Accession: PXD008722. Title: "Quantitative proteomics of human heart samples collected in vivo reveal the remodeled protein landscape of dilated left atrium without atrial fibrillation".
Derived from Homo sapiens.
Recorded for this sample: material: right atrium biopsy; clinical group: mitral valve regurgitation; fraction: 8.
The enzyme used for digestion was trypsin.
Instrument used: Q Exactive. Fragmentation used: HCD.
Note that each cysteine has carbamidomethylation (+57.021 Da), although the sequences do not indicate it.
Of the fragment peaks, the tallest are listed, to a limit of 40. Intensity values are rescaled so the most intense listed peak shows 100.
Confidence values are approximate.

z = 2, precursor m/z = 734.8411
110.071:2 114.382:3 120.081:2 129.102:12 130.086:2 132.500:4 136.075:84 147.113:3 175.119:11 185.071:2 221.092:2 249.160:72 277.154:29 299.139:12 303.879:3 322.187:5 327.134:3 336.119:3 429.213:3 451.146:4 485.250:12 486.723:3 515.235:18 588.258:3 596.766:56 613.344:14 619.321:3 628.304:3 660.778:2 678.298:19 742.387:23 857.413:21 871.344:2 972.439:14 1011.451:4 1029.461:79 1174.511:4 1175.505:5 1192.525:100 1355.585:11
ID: LYYGDDEKYFR
Confidence in the match: confident
Not ruled out: none in contention
Modifications: none
Chemical formula: C69H93N15O21
Calculated monoisotopic mass: 1467.6670 Da
Error: +0.4 ppm
Explained intensity: 94%
Bonds covered: 10 of 10
Precursor neutral mass: 1467.668 Da
Residues the ladder does not order: none
What each peak is:
175.12: y1 +R
322.19: y2 +F
485.25: y3 +Y
613.34: y4 +K
742.39: y5 +E
857.41: y6 +D
429.21: y6 2+
972.44: y7 +D
486.72: y7 2+
1029.46: y8 +G
515.24: y8 2+
1192.53: y9 +Y
596.77: y9 2+
1355.59: y10 +Y
678.30: y10 2+
277.15: b2 +LY
1011.45: y8-H2O
1174.51: y9-H2O
1175.51: y9-NH3
588.26: y9-NH3 2+
249.16: a2
221.09: int YG
299.14: int YY-CO
327.13: int YY
336.12: int YGD
451.15: int YGDD
120.08: immonium F
136.08: immonium Y